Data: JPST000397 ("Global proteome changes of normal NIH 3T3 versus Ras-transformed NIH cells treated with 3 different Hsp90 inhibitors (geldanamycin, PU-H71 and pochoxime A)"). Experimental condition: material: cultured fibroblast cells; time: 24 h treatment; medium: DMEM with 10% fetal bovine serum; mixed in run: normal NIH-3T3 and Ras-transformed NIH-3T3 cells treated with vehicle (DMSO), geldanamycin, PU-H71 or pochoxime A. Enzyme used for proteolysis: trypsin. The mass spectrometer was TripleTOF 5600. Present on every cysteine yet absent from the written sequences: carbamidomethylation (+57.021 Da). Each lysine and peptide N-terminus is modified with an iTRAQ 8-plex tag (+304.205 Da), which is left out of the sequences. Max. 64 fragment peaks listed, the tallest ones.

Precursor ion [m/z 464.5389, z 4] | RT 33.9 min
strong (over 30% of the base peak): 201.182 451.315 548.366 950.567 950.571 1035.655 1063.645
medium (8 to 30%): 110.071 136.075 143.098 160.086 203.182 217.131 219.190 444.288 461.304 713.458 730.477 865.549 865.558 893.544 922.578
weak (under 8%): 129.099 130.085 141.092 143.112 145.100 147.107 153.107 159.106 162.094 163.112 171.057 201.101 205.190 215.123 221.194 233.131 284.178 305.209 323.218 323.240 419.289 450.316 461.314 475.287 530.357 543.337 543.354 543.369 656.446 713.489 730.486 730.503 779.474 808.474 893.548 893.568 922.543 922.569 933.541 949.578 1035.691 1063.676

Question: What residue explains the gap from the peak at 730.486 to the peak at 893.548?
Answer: Gap of 163.062 observed, consistent with residue mass 163.063 for tyrosine (Y).

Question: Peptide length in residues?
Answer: Residue count: 11.

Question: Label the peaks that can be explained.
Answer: {"950.571": "b6", "548.366": "y2", "1063.645": "b7", "451.315": "y1", "1035.655": "a7", "922.578": "a6", "865.549": "a5", "136.075": "imm Y", "713.458": "b4-NH3", "305.209": "tag ion", "730.486": "b4", "933.541": "b6-NH3", "543.354": "b2-NH3", "461.314": "b1", "893.548": "b5", "656.446": "b3-NH3", "530.357": "y2-H2O"}

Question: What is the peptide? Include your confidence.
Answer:
1. RVIGYGLPFPK [secure, 99%]

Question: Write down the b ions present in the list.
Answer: b1, b4, b5, b6 and b7.

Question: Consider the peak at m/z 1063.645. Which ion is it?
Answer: For m/z 1063.645, the assignment is b7: the first 7 residues (RVIGYGL), charge 1+.

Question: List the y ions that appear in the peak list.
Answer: y1 and y2.